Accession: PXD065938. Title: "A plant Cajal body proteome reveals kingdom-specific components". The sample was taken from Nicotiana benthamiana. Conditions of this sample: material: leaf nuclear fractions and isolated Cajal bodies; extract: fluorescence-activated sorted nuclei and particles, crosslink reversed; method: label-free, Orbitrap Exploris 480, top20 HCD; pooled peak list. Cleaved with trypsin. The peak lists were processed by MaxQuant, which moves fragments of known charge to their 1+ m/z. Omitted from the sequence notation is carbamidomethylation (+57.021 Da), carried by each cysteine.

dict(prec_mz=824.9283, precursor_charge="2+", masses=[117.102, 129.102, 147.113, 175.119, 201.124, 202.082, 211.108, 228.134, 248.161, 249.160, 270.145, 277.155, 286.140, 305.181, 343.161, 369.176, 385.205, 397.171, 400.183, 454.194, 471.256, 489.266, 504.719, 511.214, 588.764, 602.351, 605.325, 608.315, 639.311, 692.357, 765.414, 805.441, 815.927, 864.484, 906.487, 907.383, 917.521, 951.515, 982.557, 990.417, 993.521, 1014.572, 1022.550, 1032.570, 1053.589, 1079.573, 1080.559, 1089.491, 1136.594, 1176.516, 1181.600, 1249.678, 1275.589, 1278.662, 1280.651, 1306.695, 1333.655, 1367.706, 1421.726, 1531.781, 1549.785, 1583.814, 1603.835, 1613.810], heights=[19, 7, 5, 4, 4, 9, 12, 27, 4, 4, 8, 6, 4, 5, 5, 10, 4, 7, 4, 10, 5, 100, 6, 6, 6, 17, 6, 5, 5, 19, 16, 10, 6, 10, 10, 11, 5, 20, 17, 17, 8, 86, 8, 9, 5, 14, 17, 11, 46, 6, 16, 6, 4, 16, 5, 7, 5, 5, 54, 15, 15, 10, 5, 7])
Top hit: VQN(deam)GLGGASVYLPGSTK 99%
Chemical formula: C72H117N19O25
Monoisotopic mass: 1647.8468 Da
Matched intensity: 50%
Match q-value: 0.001
Neutral mass: 1647.842 Da
Residues whose order the peaks leave open: P13-S15
Peaks accounted for:
m/z 129.102: y1-H2O
m/z 147.113: y1
m/z 211.108: b2-NH3
m/z 228.134: b2
m/z 248.161: y2
m/z 249.160: int YL-CO
m/z 277.155: int YL
m/z 286.140: int N(deam)GL
m/z 343.161: b3
m/z 400.183: b4
m/z 471.256: y5-H2O
m/z 489.266: y5
m/z 602.351: y6
m/z 765.414: y7
m/z 815.927: p-H2O++
m/z 864.484: y8
m/z 951.515: y9
m/z 1022.550: y10
m/z 1079.573: y11
m/z 1136.594: y12
m/z 1249.678: y13
m/z 1306.695: y14
m/z 1421.726: y15
m/z 1531.781: y16-H2O
m/z 1549.785: y16